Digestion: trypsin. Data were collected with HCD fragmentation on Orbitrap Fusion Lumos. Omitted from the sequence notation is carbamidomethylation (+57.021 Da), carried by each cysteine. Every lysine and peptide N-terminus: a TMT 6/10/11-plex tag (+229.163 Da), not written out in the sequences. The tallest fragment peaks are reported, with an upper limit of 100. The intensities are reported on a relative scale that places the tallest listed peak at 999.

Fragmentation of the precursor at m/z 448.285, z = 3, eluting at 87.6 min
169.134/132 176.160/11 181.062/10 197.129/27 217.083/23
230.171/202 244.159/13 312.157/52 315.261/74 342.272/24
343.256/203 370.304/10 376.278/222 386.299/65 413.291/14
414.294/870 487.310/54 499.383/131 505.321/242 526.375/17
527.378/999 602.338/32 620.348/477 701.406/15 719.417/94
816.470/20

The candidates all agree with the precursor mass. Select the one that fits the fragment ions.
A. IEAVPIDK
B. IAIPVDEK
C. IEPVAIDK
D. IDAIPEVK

B, namely IAIPVDEK.

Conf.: 99%
Marked peaks: b(3) (527.378), b(2) (414.294), y(3) (620.348), y(2) (505.321), y(1) (376.278), b(1) (343.256), tag ion (230.171), PV-CO internal (169.134), a(3) (499.383), y(4) (719.417), a(1) (315.261), a(2) (386.299), y(2)-H2O (487.310), PVD internal (312.157), y(3)-H2O (602.338), PV internal (197.129), y(5) (816.470), y(4)-H2O (701.406), y(2)-H2O++ (244.159)